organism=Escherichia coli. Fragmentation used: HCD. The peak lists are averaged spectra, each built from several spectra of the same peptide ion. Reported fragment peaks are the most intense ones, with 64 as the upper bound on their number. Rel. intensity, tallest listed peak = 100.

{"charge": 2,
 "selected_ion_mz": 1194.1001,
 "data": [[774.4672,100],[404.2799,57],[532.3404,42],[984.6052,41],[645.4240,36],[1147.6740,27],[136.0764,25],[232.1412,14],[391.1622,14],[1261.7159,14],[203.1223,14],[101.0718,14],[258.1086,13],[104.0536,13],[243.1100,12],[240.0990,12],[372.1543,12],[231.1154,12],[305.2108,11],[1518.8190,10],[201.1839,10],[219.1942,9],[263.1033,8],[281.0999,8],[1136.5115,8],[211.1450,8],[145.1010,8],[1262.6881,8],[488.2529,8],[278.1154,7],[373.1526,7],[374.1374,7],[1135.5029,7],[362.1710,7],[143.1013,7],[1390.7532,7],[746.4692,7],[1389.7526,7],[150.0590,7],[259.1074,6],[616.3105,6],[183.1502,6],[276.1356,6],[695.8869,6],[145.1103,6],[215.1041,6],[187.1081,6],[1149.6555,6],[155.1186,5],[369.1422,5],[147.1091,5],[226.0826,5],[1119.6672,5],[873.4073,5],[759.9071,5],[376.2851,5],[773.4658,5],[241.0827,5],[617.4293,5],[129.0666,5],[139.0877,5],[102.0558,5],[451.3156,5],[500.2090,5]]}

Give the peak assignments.
150.06  y1
281.10  y2
404.28  b1
532.34  b2
645.42  b3
774.47  b4
984.61  b6
1147.67  b7
1261.72  b8
1389.75  b9
1518.82  b10
376.29  a1
617.43  a3
746.47  a4
1119.67  a7
183.15  int. PL-CO
187.11  int. DV-CO
203.12  int. VM-CO
211.15  int. PL
215.10  int. DV
231.12  int. VM
240.10  int. QE-H2O
243.11  int. NQ
258.11  int. QE
263.10  int. FD
276.14  int. QF
278.12  int. YN
362.17  int. FDV
372.15  int. NQE
391.16  int. QFD
488.25  int. PLYN
500.21  int. NQEQ
616.31  int. PLYNQ
101.07  Q immonium
102.06  E immonium
104.05  M immonium
136.08  Y immonium
305.21  cleaved tag
1390.75  b9 M+1

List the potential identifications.
[iTRAQ8plex]-VQIEPLYNQEQFDVVMM (high)

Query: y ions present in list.
y1 and y2.